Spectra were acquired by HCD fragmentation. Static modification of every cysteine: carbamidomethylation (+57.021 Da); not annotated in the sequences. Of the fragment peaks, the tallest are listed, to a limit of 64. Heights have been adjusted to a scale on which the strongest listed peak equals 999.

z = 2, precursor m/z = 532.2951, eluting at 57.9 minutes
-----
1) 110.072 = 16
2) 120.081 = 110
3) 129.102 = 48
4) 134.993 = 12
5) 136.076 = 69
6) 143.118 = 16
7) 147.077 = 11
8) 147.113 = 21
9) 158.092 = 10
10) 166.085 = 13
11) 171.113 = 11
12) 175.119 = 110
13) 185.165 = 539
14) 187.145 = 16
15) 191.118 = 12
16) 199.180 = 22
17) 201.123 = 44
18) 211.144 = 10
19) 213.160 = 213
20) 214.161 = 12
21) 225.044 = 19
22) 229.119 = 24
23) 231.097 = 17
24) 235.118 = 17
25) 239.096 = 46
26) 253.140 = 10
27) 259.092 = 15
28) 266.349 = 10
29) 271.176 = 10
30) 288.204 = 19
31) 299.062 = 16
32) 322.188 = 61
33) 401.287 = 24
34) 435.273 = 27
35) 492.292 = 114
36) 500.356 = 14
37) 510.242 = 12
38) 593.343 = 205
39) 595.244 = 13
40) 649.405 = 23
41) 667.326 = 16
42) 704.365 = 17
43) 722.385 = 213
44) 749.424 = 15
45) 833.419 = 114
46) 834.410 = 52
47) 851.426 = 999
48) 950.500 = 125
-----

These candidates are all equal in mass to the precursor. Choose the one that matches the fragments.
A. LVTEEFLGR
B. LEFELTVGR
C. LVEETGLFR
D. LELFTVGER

Choose C, LVEETGLFR. Matching the b and y ions to the spectrum gives 5 for A, 2 for B, 9 for C and 2 for D.

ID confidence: confident, 99%
Explained peaks:
120.08: immonium F
143.12: int. GL-CO
158.09: y1-NH3
171.11: int. GL
175.12: y1
185.17: a2
201.12: int. VE-CO
213.16: b2
214.16: b2 iso1
229.12: int. VE
231.10: int. ET
259.09: int. EE
322.19: y2
435.27: y3
492.29: y4
593.34: y5
722.39: y6
833.42: y7-H2O
851.43: y7
950.50: y8